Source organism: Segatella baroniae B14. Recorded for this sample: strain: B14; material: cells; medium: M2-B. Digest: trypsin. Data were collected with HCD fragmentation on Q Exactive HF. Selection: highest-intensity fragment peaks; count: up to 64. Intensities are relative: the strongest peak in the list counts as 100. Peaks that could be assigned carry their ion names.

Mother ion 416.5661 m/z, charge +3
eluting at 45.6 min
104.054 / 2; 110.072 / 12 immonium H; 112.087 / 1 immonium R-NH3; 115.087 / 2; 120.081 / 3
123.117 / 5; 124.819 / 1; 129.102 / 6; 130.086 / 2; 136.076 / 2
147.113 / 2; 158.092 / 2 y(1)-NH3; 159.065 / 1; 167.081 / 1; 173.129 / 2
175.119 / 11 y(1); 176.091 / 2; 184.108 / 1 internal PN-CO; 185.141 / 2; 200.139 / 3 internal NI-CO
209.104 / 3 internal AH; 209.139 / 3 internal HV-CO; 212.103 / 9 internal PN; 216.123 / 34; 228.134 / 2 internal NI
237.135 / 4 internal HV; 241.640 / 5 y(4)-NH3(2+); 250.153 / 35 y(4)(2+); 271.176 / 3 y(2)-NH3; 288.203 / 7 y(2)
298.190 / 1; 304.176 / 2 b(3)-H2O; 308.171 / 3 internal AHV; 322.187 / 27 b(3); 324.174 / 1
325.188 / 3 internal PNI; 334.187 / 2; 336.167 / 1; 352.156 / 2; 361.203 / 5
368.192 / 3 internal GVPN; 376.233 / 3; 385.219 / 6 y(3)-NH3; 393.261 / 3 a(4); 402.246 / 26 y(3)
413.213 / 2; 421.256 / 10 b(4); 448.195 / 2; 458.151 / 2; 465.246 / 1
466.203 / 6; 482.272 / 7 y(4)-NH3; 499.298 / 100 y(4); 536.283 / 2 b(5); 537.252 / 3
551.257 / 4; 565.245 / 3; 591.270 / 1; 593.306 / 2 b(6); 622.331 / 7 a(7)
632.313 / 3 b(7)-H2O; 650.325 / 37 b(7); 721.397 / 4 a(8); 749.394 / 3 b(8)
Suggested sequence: LAHVDGGVPNIR (prob. 0.99)
Modifications: none | Cleavages seen: 9 of 11 | Protein's organism: Segatella baroniae | Precursor neutral mass: 1246.676 Da | Residues the ladder does not order: L1-H3